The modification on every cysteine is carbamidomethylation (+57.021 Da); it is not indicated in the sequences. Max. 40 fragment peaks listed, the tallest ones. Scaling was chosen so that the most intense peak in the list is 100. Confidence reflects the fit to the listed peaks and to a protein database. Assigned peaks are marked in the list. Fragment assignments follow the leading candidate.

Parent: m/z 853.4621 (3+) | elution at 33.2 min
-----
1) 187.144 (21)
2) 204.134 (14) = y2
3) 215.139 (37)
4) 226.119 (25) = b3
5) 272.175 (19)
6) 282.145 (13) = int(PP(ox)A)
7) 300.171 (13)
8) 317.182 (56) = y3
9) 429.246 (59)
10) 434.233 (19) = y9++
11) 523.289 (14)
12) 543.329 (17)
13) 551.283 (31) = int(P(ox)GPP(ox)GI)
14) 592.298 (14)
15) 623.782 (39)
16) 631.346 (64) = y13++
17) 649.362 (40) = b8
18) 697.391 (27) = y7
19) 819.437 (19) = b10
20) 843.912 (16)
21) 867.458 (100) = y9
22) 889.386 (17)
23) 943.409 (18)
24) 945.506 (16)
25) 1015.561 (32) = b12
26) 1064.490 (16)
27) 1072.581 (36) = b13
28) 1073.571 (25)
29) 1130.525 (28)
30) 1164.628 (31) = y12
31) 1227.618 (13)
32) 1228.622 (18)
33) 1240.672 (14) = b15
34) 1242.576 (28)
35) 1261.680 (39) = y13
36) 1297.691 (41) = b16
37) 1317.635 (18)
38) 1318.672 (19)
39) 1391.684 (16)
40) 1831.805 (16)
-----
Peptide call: GPAGPVGLP(ox)GPVGPAGPP(ox)ALP(ox)GPP(ox)GIP(ox)GK
Probability correct: 35%
Close rivals: other, 65%

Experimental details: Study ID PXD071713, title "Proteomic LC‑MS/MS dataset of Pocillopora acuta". organism=Pocillopora acuta. The study asks which coral proteins change at the onset of metamorphosis, from swimming planula to the metamorphosis-committed settler (stage 4). Pools of larvae from distinct brooding Pocillopora acuta parent colonies were sampled at both stages to consider maternal carry-over effects. Sample details: material: whole larvae (pool of 10); time: stage 4 settler. The protease here was trypsin. The mass spectrometer used was Q Exactive HF, with HCD as the fragmentation method.